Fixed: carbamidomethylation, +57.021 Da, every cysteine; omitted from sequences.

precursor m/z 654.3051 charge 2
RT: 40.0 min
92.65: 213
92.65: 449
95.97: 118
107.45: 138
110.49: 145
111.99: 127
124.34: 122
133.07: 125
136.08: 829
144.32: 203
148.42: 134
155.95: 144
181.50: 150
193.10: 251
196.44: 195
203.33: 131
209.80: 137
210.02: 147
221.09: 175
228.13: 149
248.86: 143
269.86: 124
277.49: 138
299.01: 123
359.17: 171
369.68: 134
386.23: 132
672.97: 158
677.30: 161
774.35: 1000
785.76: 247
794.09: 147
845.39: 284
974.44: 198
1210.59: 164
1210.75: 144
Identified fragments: 677.30 (y6) | 774.35 (y7 +P) | 845.39 (y8 +A) | 974.44 (y9 +E) | 136.08 (immonium Y)
Best match: LGYEAPGCGVER
How sure: 90%
Modifications: only the fixed ones
Chemical formula: C55H86N16O19S
Calculated monoisotopic mass: 1306.5976 Da
Explained intensity: 33%
From protein: m7GpppX diphosphatase (DCPS, A0A671Y491)
Location: 277-288
Protein's organism: Sparus aurata
Observed mass: 1306.596 Da

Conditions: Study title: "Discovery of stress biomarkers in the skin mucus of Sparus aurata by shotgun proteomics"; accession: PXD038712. The sample was taken from Sparus aurata. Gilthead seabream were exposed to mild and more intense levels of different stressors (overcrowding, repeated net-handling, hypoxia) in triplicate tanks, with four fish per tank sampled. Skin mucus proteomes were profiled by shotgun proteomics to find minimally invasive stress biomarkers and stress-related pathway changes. Conditions of this sample: material: skin mucus; treatment: hypoxia. Digestion protease: trypsin. Instrument of acquisition: Q Exactive.